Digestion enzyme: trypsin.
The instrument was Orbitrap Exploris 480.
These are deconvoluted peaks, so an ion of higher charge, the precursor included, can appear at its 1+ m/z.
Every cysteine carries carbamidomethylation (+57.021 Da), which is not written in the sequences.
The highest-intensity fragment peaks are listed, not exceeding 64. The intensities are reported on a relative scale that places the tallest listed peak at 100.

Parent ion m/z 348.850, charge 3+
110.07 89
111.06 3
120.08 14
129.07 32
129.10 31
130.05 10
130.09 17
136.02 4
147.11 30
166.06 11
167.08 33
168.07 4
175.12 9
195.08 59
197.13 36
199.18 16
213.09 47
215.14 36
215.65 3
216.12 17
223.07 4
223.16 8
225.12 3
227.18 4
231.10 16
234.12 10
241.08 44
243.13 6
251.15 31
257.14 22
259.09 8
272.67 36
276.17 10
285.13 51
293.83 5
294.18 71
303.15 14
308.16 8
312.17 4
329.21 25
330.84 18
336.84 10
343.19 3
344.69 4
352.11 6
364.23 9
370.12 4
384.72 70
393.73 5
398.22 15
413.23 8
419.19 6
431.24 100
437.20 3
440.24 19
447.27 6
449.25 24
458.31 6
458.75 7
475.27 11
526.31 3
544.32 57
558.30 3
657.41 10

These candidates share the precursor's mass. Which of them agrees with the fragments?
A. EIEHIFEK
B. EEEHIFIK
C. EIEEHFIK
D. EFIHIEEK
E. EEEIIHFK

E, that is, EEEIIHFK. A count of matched b and y ions gives 2 for A, 5 for B, 4 for C, 1 for D and 10 for E.

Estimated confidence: very high
Ion assignments:
  110.07 H immonium
  120.08 F immonium
  129.10 y1-H2O
  130.09 y1-NH3
  147.11 y1
  199.18 internal II-CO
  215.14 internal EI-CO
  216.12 y3^2+
  223.16 internal IH-CO
  225.12 internal EI-H2O
  227.18 internal II
  231.10 a2
  241.08 b2-H2O
  243.13 internal EI
  251.15 internal IH
  257.14 internal HF-CO
  259.09 b2
  272.67 y4^2+
  276.17 y2-H2O
  285.13 internal HF
  294.18 y2
  329.21 y5^2+
  364.23 internal IIH
  370.12 b3-H2O
  384.72 y6-H2O^2+
  393.73 y6^2+
  398.22 internal IHF
  413.23 y3-H2O
  431.24 y3
  449.25 y7-H2O^2+
  526.31 y4-H2O
  544.32 y4
  657.41 y5